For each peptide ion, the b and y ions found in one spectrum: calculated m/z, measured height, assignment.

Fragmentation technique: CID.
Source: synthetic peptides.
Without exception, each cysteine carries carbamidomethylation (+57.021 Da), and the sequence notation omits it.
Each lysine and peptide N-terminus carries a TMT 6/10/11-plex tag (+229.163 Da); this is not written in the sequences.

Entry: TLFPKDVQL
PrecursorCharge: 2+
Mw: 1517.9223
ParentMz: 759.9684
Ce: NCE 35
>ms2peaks
331.22 = 6 <b1>
416.26 = 2 <y5++>
444.30 = 12 <b2>
523.34 = 4 <b5++>
580.86 = 100 <b6++>
591.37 = 19 <b3>
630.39 = 22 <b7++>
694.42 = 40 <b8++>
831.51 = 2 <y5>
928.57 = 30 <y6>
1075.63 = 12 <y7>
1160.71 = 1 <b6>
1188.72 = 6 <y8>
1259.78 = 1 <b7>

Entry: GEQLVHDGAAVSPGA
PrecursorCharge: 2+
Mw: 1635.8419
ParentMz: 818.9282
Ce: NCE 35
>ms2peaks
244.13 = 1 <y3>
331.16 = 5 <y4>
416.23 = 2 <b2>
430.23 = 3 <y5>
501.27 = 4 <y6>
504.77 = 4 <b7++>
533.28 = 8 <b8++>
544.29 = 4 <b3>
547.29 = 1 <y12++>
568.80 = 17 <b9++>
572.30 = 3 <y7>
604.32 = 33 <b10++>
611.31 = 2 <y13++>
629.33 = 5 <y8>
653.85 = 37 <b11++>
657.38 = 6 <b4>
675.84 = 4 <y14++>
697.37 = 51 <b12++>
744.35 = 6 <y9>
745.89 = 9 <b13++>
756.45 = 26 <b5>
774.40 = 100 <b14++>
881.41 = 5 <y10>
893.50 = 4 <b6>
1008.53 = 7 <b7>
1065.55 = 2 <b8>
1136.59 = 4 <b9>
1207.63 = 4 <b10>
1306.70 = 8 <b11>
1393.73 = 2 <b12>

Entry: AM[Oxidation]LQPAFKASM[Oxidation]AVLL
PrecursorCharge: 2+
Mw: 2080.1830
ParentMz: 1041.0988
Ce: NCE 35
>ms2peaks
301.21 = 2 <b1>
448.24 = 4 <b2>
561.33 = 7 <b3>
562.33 = 2 <y5>
612.86 = 1 <y9++>
649.36 = 8 <y6>
681.40 = 10 <b8++>
689.39 = 31 <b4>
716.92 = 10 <b9++>
720.40 = 2 <y7>
760.94 = 8 <y12++>
786.44 = 3 <b5>
817.48 = 1 <y13++>
833.96 = 8 <b11++>
857.48 = 5 <b6>
869.48 = 30 <b12++>
919.01 = 100 <b13++>
975.55 = 93 <b14++>
1004.54 = 14 <b7>
1077.65 = 7 <y8>
1224.72 = 4 <y9>
1361.80 = 3 <b8>
1392.81 = 36 <y11>
1432.84 = 3 <b9>
1519.87 = 1 <b10>
1520.87 = 5 <y12>
1633.95 = 2 <y13>
1666.91 = 1 <b11>

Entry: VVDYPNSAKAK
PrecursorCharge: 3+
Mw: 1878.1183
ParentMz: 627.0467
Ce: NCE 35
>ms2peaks
329.24 = 9 <b1>
376.28 = 10 <y1>
402.79 = 3 <y3++>
428.31 = 5 <b2>
438.31 = 5 <y4++>
447.31 = 9 <y2>
481.82 = 6 <y5++>
543.33 = 56 <b3>
587.37 = 27 <y7++>
668.90 = 100 <y8++>
706.40 = 10 <b4>
716.91 = 12 <b9++>
726.42 = 9 <y9++>
752.43 = 6 <b10++>
775.95 = 29 <y10++>
803.45 = 1 <b5>
804.57 = 4 <y3>
875.61 = 3 <y4>
917.49 = 2 <b6>
962.64 = 1 <y5>
1004.53 = 1 <b7>
1075.56 = 1 <b8>
1076.68 = 2 <y6>
1173.74 = 2 <y7>

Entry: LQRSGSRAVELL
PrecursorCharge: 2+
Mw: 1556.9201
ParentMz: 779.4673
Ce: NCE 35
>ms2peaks
343.25 = 3 <b1>
471.31 = 4 <b2>
507.80 = 6 <b7++>
543.32 = 3 <b8++>
544.31 = 4 <y10++>
544.33 = 2 <y5>
592.86 = 5 <b9++>
608.34 = 1 <y11++>
627.41 = 8 <b3>
657.38 = 100 <b10++>
700.44 = 12 <y6>
714.45 = 50 <b4>
771.47 = 87 <b5>
787.47 = 1 <y7>
844.49 = 4 <y8>
858.50 = 2 <b6>
931.52 = 10 <y9>
1087.62 = 1 <y10>

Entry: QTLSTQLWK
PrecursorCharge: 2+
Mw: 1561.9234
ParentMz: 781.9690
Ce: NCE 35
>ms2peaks
358.23 = 43 <b1>
376.28 = 71 <y1>
459.28 = 41 <b2>
562.36 = 100 <y2>
572.36 = 55 <b3>
603.36 = 3 <y8++>
659.39 = 40 <b4>
675.44 = 49 <y3>
760.44 = 100 <b5>
803.50 = 31 <y4>
888.50 = 60 <b6>
904.55 = 41 <y5>
991.58 = 90 <y6>
1001.58 = 78 <b7>
1104.66 = 42 <y7>
1187.66 = 48 <b8>
1205.71 = 85 <y8>

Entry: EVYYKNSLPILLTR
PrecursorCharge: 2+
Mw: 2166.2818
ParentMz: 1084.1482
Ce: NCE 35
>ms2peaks
359.21 = 24 <b1>
389.25 = 4 <y3>
413.28 = 1 <y7++>
458.28 = 100 <b2>
502.33 = 9 <y4>
513.82 = 1 <y9++>
615.42 = 1 <y5>
621.34 = 28 <b3>
671.87 = 20 <b7++>
692.45 = 9 <y10++>
712.47 = 70 <y6>
728.42 = 59 <b8++>
773.98 = 20 <y11++>
776.94 = 24 <b9++>
784.41 = 15 <b4>
825.56 = 19 <y7>
833.48 = 41 <b10++>
855.51 = 41 <y12++>
890.03 = 36 <b11++>
905.05 = 96 <y13++>
912.59 = 31 <y8>
946.57 = 26 <b12++>
997.09 = 23 <b13++>
1026.63 = 50 <y9>
1141.67 = 26 <b5>
1255.71 = 24 <b6>
1342.74 = 26 <b7>
1383.89 = 32 <y10>
1455.82 = 51 <b8>
1546.95 = 34 <y11>
1552.88 = 4 <b9>
1665.96 = 11 <b10>
1710.02 = 38 <y12>
1779.05 = 9 <b11>
1809.08 = 15 <y13>
1892.13 = 5 <b12>
1993.18 = 16 <b13>

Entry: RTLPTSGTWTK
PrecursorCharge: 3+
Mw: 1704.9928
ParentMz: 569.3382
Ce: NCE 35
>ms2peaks
244.16 = 2 <b2++>
300.71 = 2 <b3++>
332.21 = 4 <y3++>
349.23 = 3 <b4++>
376.28 = 40 <y1>
382.73 = 1 <y4++>
386.27 = 6 <b1>
399.76 = 4 <b5++>
443.27 = 9 <b6++>
454.76 = 1 <y6++>
471.78 = 22 <b7++>
477.32 = 100 <y2>
487.32 = 5 <b2>
522.31 = 34 <b8++>
553.81 = 5 <y8++>
600.40 = 7 <b3>
610.35 = 1 <y9++>
615.35 = 41 <b9++>
663.40 = 49 <y3>
665.87 = 15 <b10++>
764.45 = 9 <y4>
798.50 = 5 <b5>
821.47 = 9 <y5>
885.54 = 3 <b6>
908.50 = 6 <y6>
942.56 = 7 <b7>
1009.55 = 2 <y7>
1043.60 = 14 <b8>
1106.60 = 2 <y8>
1219.69 = 1 <y9>

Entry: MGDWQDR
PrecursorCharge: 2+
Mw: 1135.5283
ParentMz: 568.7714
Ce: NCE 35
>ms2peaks
175.12 = 11 <y1>
290.15 = 1 <y2>
360.16 = 1 <y5++>
361.21 = 5 <b1>
418.20 = 3 <y3>
533.26 = 100 <b3>
604.28 = 88 <y4>
719.31 = 9 <y5>
776.33 = 8 <y6>
847.40 = 10 <b5>
962.42 = 41 <b6>

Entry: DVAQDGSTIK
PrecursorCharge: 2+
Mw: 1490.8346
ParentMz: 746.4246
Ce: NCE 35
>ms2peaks
345.20 = 51 <b1>
376.28 = 37 <y1>
444.27 = 23 <b2>
489.36 = 12 <y2>
515.30 = 21 <b3>
524.80 = 5 <y8++>
574.33 = 1 <y9++>
590.41 = 9 <y3>
643.36 = 21 <b4>
677.44 = 8 <y4>
734.46 = 100 <y5>
758.39 = 92 <b5>
815.41 = 4 <b6>
849.49 = 20 <y6>
902.44 = 6 <b7>
977.55 = 14 <y7>
1003.49 = 8 <b8>
1048.58 = 30 <y8>
1116.57 = 16 <b9>
1147.65 = 47 <y9>